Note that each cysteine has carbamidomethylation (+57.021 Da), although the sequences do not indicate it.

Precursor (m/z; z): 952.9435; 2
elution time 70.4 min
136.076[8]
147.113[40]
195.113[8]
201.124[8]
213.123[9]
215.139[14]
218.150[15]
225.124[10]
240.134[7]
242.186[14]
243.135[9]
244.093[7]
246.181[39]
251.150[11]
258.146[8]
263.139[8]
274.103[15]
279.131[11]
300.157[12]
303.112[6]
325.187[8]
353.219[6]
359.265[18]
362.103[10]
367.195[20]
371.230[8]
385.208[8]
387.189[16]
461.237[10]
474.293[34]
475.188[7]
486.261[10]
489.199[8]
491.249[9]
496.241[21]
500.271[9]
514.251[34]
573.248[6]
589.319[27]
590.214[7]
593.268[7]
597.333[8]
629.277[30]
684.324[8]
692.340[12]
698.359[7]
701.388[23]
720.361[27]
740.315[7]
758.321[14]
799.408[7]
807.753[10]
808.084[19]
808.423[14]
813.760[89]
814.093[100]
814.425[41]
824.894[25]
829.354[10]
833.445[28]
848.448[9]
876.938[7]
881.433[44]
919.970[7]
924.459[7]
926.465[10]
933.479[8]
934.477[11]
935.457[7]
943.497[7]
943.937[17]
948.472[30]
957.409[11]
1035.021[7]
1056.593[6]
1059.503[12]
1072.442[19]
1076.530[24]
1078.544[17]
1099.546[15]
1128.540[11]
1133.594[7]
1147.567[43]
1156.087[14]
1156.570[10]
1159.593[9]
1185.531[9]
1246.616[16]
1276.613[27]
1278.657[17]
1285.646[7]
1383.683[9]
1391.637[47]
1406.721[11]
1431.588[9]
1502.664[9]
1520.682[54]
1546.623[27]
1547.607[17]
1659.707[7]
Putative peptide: unassigned
Observed mass: 1903.872 Da

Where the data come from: The biological source of the sample is Psylliodes chrysocephalus. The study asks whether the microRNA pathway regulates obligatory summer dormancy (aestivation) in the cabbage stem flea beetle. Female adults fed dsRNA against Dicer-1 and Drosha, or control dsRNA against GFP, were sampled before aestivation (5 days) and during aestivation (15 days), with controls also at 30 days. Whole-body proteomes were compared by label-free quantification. Sample details: material: whole body, adult females (pool of 4). Digestion was done with trypsin. The spectra come from Q Exactive, and fragmentation was by HCD.